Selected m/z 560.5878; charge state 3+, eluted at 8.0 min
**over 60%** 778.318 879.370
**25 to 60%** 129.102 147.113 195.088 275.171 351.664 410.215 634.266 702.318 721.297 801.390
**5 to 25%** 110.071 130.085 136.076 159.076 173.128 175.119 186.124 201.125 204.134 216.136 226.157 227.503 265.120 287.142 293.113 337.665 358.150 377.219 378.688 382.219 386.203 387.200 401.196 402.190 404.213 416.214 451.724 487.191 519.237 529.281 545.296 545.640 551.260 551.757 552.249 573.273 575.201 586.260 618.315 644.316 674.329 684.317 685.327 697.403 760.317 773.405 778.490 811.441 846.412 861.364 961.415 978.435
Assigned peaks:
147.113 y1 +K
204.134 y2 +G
275.171 y3 +A
404.213 y4 +E
519.237 y5 +D
634.266 y6 +D
721.297 y7 +S
778.318 y8 +G
879.370 y9 +T
978.435 y10 +V
216.136 b2 +SK
410.215 b4 +GH
573.273 b5 +Y
287.142 b5++
702.318 b6 +E
351.664 b6++
801.390 b7 +V
401.196 b7++
451.724 b8++ +T
129.102 y1-H2O
130.085 y1-NH3
186.124 y2-H2O
386.203 y4-H2O
760.317 y8-H2O
861.364 y9-H2O
961.415 y10-NH3
684.317 b6-H2O
382.219 a4
674.329 a6
159.076 internal TG
173.128 internal VT-CO
195.088 internal GH
201.125 internal VT
265.120 internal YE-CO
293.113 internal YE
358.150 internal GHY
487.191 internal GHYE
110.071 imm H
136.076 imm Y
Plausible peptides:
1. SKGHYEVTGSDDEAGK (99%)
Modified residues: none | Calculated monoisotopic mass: 1678.7435 Da | Mass error: -1.1 ppm | Backbone bonds with an ion: 13 of 15 | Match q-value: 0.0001

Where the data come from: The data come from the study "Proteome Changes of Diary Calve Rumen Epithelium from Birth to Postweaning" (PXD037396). Organism(s): Bos taurus. Sample details: strain: Holstein; material: rumen epithelium. Peptides were generated by digestion with trypsin. Acquisition details: instrument Q Exactive HF, fragmentation HCD.